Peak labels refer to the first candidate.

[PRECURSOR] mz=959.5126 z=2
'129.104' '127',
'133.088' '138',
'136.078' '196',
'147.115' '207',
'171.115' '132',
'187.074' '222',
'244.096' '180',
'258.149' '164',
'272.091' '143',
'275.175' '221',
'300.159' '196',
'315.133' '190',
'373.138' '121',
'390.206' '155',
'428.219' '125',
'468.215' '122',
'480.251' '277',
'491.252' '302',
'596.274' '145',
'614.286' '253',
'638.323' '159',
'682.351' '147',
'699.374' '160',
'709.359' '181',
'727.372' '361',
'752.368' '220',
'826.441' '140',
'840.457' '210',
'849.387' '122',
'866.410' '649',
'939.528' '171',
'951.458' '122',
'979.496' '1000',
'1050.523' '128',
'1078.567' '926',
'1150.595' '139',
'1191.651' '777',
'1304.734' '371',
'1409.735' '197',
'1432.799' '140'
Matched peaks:
129.104  y1-H2O
147.115  y1
171.115  b2
187.074  int(GE)
244.096  int(DQ)
258.149  y2-NH3
275.175  y2
300.159  b3
315.133  int(GEQ)
373.138  int(GEGE)
390.206  y3
428.219  int(GEQL)
468.215  b5-H2O
491.252  y4
596.274  b6-H2O
614.286  b6
638.323  y5
699.374  a7
709.359  b7-H2O
727.372  b7
752.368  y6
840.457  b8
849.387  y7-NH3
866.410  y7
939.528  b9
979.496  y8
1078.567  y9
1191.651  y10
1304.734  y11
1432.799  y12
Top candidate: LGEGEQLLVINNFTDQK
Estimated confidence: 99%
Theoretical neutral mass: 1916.9844 Da | Share of listed intensity explained: 84% | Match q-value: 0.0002 | Measured neutral mass: 1917.011 Da

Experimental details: Conditions of this sample: material: bacterial cells; medium: meat simulation medium; time: exponential growth phase. Enzymatic digestion was performed using trypsin. Fragmentation was carried out by HCD, with Q Exactive HF-X as the instrument.